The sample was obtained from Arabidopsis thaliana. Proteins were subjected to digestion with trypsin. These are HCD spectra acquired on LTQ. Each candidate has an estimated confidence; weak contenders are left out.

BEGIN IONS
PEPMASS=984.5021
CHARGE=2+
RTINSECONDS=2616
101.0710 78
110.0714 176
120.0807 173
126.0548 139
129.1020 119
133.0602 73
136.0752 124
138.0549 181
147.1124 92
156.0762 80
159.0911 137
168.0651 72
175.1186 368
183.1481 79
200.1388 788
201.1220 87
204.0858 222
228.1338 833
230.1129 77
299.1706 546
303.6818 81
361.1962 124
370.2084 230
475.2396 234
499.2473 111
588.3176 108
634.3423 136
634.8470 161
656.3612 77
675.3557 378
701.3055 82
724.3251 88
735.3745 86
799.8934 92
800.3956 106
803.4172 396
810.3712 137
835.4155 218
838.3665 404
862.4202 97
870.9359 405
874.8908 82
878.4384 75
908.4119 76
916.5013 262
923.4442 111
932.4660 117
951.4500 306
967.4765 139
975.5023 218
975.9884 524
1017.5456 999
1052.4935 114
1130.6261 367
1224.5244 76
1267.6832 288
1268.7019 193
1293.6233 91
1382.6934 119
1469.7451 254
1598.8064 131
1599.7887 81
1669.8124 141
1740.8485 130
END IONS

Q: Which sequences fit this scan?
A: NIAAESDHITLQSINWR
Confidence: 99%
Could also be: none in contention

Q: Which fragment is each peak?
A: 1017.5456 is y8 | 228.1338 is b2 | 200.1388 is a2 | 299.1706 is b3 | 975.9884 is prec-NH3(2+) | 870.9359 is y15(2+) | 838.3665 is b8 | 803.4172 is y6 | 675.3557 is y5 | 175.1186 is y1 | 1130.6261 is y9 | 951.4500 is b9 | 1267.6832 is y10 | 916.5013 is y7 | 1469.7451 is y12 | 475.2396 is y3 | 370.2084 is b4 | 975.5023 is prec-H2O(2+) | 835.4155 is y14(2+) | 110.0714 is immonium H | 634.8470 is y10(2+) iso1 | 1669.8124 is y14 | 810.3712 is a8 | 159.0911 is immonium W | 634.3423 is y10(2+) | 1598.8064 is y13 | 1740.8485 is y15 | 361.1962 is y2 | 1382.6934 is y11 | 1052.4935 is b10 | 499.2473 is b5 | 588.3176 is y4 | 800.3956 is y13(2+) iso1 | 862.4202 is y15-NH3(2+) | 799.8934 is y13(2+) | 1293.6233 is b12 | 201.1220 is int. SI | 735.3745 is y12(2+) | 701.3055 is b7 | 101.0710 is immonium Q

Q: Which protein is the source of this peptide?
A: Ribose-phosphate pyrophosphokinase 4 (PRS4, Q680A5), residues 42 to 58.

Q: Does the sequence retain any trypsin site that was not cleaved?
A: None present.

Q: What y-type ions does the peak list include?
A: y1, y2, y3, y4, y5, y6, y7, y8, y9, y10, y11, y12, y13, y14 and y15.

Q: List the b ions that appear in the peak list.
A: b2, b3, b4, b5, b7, b8, b9, b10 and b12.